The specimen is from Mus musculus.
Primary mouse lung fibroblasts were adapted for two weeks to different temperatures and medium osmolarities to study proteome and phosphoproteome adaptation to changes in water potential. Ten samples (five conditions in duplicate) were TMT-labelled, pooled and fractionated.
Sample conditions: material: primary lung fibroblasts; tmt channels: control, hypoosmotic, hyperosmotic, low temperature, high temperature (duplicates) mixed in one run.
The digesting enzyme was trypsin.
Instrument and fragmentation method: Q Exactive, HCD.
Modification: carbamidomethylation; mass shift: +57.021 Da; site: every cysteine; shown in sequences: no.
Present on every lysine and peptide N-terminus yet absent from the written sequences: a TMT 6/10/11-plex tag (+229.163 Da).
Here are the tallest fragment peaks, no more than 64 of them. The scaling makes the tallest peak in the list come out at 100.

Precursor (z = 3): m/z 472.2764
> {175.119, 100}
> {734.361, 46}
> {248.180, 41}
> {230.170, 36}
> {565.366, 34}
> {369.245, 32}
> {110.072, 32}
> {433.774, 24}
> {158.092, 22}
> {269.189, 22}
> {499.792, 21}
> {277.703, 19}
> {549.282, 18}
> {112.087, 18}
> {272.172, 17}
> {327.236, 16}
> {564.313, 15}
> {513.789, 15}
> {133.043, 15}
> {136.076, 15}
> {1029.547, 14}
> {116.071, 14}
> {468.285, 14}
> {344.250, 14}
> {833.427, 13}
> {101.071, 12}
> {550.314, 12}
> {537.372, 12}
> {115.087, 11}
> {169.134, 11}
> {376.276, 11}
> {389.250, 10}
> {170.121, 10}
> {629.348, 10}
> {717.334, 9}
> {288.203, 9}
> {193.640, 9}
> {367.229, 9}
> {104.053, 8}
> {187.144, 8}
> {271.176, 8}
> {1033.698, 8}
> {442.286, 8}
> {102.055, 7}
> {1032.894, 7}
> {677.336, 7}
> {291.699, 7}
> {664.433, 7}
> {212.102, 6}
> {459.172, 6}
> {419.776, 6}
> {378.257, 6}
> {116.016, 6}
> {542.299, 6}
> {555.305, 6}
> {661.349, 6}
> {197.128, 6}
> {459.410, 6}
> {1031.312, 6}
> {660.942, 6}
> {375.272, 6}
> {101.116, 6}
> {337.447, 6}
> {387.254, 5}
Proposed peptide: RPVVGQCTIR 0.99
Intensity explained: 51%
Bond coverage: 8 of 9
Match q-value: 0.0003
Protein: Dysferlin (Dysf, Q9ESD7)
Protein positions: 1424-1433
Stretches of unproven order: P2-V3
Interpreted peaks: 175.119 y1+ | 734.361 y6+ | 230.170 tag ion | 565.366 b3-NH3+ | 433.774 b6++ | 158.092 y1-NH3+ | 549.282 y4+ | 112.087 immonium R-NH3 | 564.313 b8++ | 513.789 b7++ | 133.043 immonium C(cam) | 1029.547 y9+ | 833.427 y7+ | 101.071 immonium Q | 169.134 PV-CO internal | 389.250 y3+ | 717.334 y6-NH3+ | 288.203 y2+ | 193.640 b1++ | 271.176 y2-NH3+ | 677.336 y5+ | 291.699 b3++ | 664.433 b4-NH3+ | 555.305 b8-H2O++ | 197.128 PV internal